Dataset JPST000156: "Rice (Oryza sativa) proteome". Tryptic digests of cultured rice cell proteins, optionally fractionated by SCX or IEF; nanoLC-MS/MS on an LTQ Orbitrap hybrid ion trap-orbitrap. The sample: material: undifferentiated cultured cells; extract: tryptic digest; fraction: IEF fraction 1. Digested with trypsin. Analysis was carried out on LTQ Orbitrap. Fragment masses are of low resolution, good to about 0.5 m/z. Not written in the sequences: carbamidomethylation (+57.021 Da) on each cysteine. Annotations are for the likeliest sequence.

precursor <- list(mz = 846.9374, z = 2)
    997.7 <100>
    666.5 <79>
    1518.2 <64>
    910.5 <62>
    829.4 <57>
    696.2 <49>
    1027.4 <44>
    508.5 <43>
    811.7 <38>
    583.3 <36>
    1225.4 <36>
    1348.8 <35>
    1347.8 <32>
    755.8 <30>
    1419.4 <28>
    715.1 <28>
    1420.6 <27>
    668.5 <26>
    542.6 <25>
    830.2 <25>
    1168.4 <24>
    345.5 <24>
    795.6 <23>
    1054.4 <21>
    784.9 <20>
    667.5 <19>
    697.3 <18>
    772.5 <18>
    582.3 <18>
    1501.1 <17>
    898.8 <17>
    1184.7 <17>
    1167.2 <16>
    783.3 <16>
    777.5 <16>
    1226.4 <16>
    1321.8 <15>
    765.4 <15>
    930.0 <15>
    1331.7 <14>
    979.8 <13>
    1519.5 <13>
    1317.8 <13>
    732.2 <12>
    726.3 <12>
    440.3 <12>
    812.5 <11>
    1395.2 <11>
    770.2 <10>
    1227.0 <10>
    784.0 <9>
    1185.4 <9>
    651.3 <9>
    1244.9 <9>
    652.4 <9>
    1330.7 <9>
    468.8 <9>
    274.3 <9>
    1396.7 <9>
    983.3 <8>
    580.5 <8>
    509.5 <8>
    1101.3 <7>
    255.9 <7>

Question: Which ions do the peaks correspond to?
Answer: 274.3: y2 +VR, 345.5: y3 +A, 508.5: y4 +Y, 666.5: y6 +SA, 795.6: y7 +E, 910.5: y8 +D, 997.7: y9 +S, 1225.4: y11 +DL, 583.3: b6, 696.2: b7 +L, 898.8: b9 +SD, 1027.4: b10 +E, 1348.8: b13 +SAY, 777.5: y7-H2O, 765.4: b8-H2O, 1330.7: b13-H2O, 440.3: a5, 668.5: a7, 509.5: y4 M+1, 667.5: y6 M+1, 697.3: b7 M+1, 1226.4: y11 M+1

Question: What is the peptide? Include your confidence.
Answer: IAIAVDLSDESAYAVR (confidence 99%)

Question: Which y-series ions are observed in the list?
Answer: y2, y3, y4, y6, y7, y8, y9 and y11.

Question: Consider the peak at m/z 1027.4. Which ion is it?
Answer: m/z 1027.4 is b10: the first 10 residues (IAIAVDLSDE), charge 1+.

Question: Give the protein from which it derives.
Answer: UspA domain-containing protein (OsJ_24676, B9FXT8), residues 58 to 73 (other genes whose proteins hold it: 4).